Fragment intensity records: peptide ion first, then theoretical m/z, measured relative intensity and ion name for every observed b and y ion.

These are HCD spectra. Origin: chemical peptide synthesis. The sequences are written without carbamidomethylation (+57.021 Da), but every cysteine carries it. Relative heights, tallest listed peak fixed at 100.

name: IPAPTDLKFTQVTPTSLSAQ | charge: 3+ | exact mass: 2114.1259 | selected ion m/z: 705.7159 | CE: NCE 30
m/z & Intensity & Annotation \\
147.076 & 100 & y1 \\
211.144 & 12 & b2 \\
218.114 & 38 & y2 \\
282.181 & 10 & b3 \\
305.146 & 8 & y3 \\
379.234 & 1 & b4 \\
418.230 & 2 & y4 \\
480.282 & 1 & b5 \\
505.262 & 1 & y5 \\
595.309 & 7 & b6 \\
606.835 & 1 & b11²⁺ \\
656.369 & 4 & b12²⁺ \\
703.362 & 3 & y7 \\
704.378 & 1 & y13²⁺ \\
706.893 & 13 & b13²⁺ \\
708.393 & 5 & b7 \\
755.419 & 2 & b14²⁺ \\
804.410 & 1 & y8 \\
805.943 & 8 & b15²⁺ \\
836.488 & 3 & b8 \\
849.459 & 7 & b16²⁺ \\
906.001 & 2 & b17²⁺ \\
983.556 & 1 & b9 \\
1031.537 & 1 & y10 \\
1084.604 & 2 & b10 \\
1132.584 & 2 & y11 \\
1212.662 & 2 & b11 \\
1311.731 & 4 & b12 \\
1412.778 & 8 & b13 \\

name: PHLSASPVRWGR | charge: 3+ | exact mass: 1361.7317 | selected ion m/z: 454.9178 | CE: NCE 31
m/z & Intensity & Annotation \\
175.119 & 3 & y1 \\
235.119 & 36 & b2 \\
348.203 & 3 & b3 \\
385.725 & 1 & y6²⁺ \\
418.220 & 1 & y3 \\
429.241 & 1 & y7²⁺ \\
464.759 & 5 & y8²⁺ \\
508.275 & 53 & y9²⁺ \\
564.817 & 100 & y10²⁺ \\
593.304 & 1 & b6 \\
633.347 & 17 & y11²⁺ \\
1015.543 & 1 & y9 \\

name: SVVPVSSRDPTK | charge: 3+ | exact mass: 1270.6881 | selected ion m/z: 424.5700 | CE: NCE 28
m/z & Intensity & Annotation \\
147.113 & 6 & y1 \\
187.108 & 37 & b2 \\
248.160 & 3 & y2 \\
286.176 & 4 & b3 \\
345.213 & 30 & y3 \\
352.190 & 1 & y6²⁺ \\
383.229 & 1 & b4 \\
395.706 & 2 & y7²⁺ \\
445.241 & 5 & y8²⁺ \\
460.240 & 1 & y4 \\
493.767 & 100 & y9²⁺ \\
543.301 & 37 & y10²⁺ \\
592.835 & 1 & y11²⁺ \\
616.341 & 1 & y5 \\
703.373 & 3 & y6 \\
790.405 & 28 & y7 \\
889.474 & 13 & y8 \\
986.527 & 3 & y9 \\

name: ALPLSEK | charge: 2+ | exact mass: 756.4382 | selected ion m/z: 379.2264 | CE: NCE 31
m/z & Intensity & Annotation \\
147.113 & 27 & y1 \\
185.128 & 20 & b2 \\
276.155 & 5 & y2 \\
287.166 & 88 & y5²⁺ \\
363.187 & 47 & y3 \\
476.271 & 30 & y4 \\
573.324 & 100 & y5 \\

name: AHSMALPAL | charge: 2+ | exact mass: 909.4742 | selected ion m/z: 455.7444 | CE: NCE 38
m/z & Intensity & Annotation \\
132.102 & 53 & y1 \\
203.139 & 10 & y2 \\
209.103 & 63 & b2 \\
296.135 & 41 & b3 \\
300.192 & 29 & y3 \\
427.176 & 32 & b4 \\
498.213 & 100 & b5 \\
611.297 & 70 & b6 \\

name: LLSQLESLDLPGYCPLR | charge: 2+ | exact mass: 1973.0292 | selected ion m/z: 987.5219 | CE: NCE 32
m/z & Intensity & Annotation \\
175.119 & 6 & y1 \\
227.175 & 26 & b2 \\
288.203 & 1 & y2 \\
314.207 & 5 & b3 \\
385.256 & 15 & y3 \\
442.266 & 17 & b4 \\
545.286 & 16 & y4 \\
555.350 & 9 & b5 \\
684.393 & 5 & b6 \\
708.350 & 3 & y5 \\
765.371 & 6 & y6 \\
771.425 & 3 & b7 \\
862.424 & 100 & y7 \\
884.509 & 1 & b8 \\
975.508 & 34 & y8 \\
999.536 & 5 & b9 \\
1090.535 & 33 & y9 \\
1112.620 & 1 & b10 \\
1203.619 & 11 & y10 \\
1290.651 & 28 & y11 \\
1419.694 & 23 & y12 \\
1532.778 & 9 & y13 \\
1660.836 & 1 & y14 \\
1747.868 & 2 & y15 \\

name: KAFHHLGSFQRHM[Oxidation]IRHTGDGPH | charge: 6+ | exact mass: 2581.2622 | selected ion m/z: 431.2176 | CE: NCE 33
m/z & Intensity & Annotation \\
127.068 & 1 & y2²⁺ \\
155.579 & 1 & y3²⁺ \\
156.077 & 100 & y1 \\
200.139 & 2 & b2 \\
213.093 & 1 & y4²⁺ \\
242.637 & 1 & b4²⁺ \\
253.130 & 21 & y2 \\
310.151 & 59 & y3 \\
347.208 & 3 & b3 \\
360.657 & 2 & y7²⁺ \\
367.708 & 2 & b6²⁺ \\
379.514 & 1 & y10³⁺ \\
396.219 & 3 & b7²⁺ \\
425.178 & 23 & y4 \\
438.707 & 5 & y8²⁺ \\
439.735 & 2 & b8²⁺ \\
477.234 & 8 & y12³⁺ \\
482.199 & 35 & y5 \\
484.267 & 23 & b4 \\
495.249 & 6 & y9²⁺ \\
513.269 & 4 & b9²⁺ \\
519.920 & 9 & y13³⁺ \\
568.767 & 3 & y10²⁺ \\
568.943 & 8 & y14³⁺ \\
569.628 & 2 & b14³⁺ \\
577.299 & 9 & b10²⁺ \\
583.247 & 6 & y6 \\
597.953 & 9 & y15³⁺ \\
616.961 & 30 & y16³⁺ \\
621.326 & 5 & b5 \\
621.662 & 4 & b15³⁺ \\
637.296 & 5 & y11²⁺ \\
654.655 & 7 & y17³⁺ \\
667.348 & 3 & b16³⁺ \\
700.342 & 9 & y18³⁺ \\
758.380 & 3 & b19³⁺ \\

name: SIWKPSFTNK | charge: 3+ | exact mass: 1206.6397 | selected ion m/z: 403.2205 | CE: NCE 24
m/z & Intensity & Annotation \\
147.113 & 7 & y1 \\
201.123 & 14 & b2 \\
261.156 & 2 & y2 \\
347.182 & 4 & y6²⁺ \\
362.203 & 2 & y3 \\
411.229 & 6 & y7²⁺ \\
504.269 & 56 & y8²⁺ \\
509.272 & 4 & y4 \\
560.811 & 3 & y9²⁺ \\
596.304 & 2 & y5 \\
693.357 & 100 & y6 \\
821.452 & 4 & y7 \\

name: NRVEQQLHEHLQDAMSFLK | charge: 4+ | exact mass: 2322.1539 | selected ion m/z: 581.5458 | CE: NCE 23
m/z & Intensity & Annotation \\
147.113 & 31 & y1 \\
260.197 & 31 & y2 \\
378.193 & 9 & b6²⁺ \\
462.241 & 10 & b11³⁺ \\
470.234 & 9 & y8²⁺ \\
485.906 & 8 & y12³⁺ \\
494.297 & 22 & y4 \\
499.262 & 22 & b4 \\
503.265 & 6 & b8²⁺ \\
504.927 & 99 & b12³⁺ \\
526.776 & 29 & y9²⁺ \\
543.269 & 81 & b13³⁺ \\
566.948 & 44 & b14³⁺ \\
567.786 & 30 & b9²⁺ \\
625.338 & 29 & y5 \\
627.321 & 9 & b5 \\
636.316 & 100 & b10²⁺ \\
639.639 & 10 & b16³⁺ \\
659.827 & 7 & y11²⁺ \\
688.662 & 10 & b17³⁺ \\
692.858 & 50 & b11²⁺ \\
696.375 & 24 & y6 \\
728.356 & 65 & y12²⁺ \\
755.379 & 27 & b6 \\
784.898 & 23 & y13²⁺ \\
811.402 & 72 & y7 \\
848.927 & 10 & y14²⁺ \\
939.460 & 12 & y8 \\
1032.489 & 9 & b17²⁺ \\